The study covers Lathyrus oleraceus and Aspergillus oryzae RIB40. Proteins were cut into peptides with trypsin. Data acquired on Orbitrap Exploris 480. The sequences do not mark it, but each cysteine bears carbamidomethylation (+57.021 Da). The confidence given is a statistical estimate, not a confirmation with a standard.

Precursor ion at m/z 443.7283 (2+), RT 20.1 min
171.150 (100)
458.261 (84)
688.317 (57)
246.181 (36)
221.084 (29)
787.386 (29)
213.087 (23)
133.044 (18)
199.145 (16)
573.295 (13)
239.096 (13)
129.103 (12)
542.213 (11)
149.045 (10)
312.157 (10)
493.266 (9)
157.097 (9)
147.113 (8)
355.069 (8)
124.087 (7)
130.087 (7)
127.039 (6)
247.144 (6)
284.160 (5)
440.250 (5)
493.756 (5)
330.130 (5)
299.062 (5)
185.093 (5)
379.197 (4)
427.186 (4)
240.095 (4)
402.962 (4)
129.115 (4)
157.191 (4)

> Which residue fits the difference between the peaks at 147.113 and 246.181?
Here the gap is 99.068, a match for valine (V) with its residue mass of 99.068.

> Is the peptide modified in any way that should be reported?
Modifications to report: none.

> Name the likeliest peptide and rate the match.
VVDDPDVK 99%

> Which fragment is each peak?
a2 (171.150); y4 (458.261); y6 (688.317); y2 (246.181); y7 (787.386); int. DP (213.087); b2 (199.145); y5 (573.295); y1-H2O (129.103); int. PDV (312.157); y1 (147.113); y1-NH3 (130.087); y4-H2O (440.250); int. VDD (330.130); int. DP-CO (185.093); int. VDDP (427.186)

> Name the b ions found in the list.
b2.

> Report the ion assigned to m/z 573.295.
For m/z 573.295, the assignment is y5: the last 5 residues (DPDVK), charge 1+.

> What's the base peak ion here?
The peak at m/z 171.150 belongs to a2, i.e. the first 2 residues (VV), charge 1+, minus CO.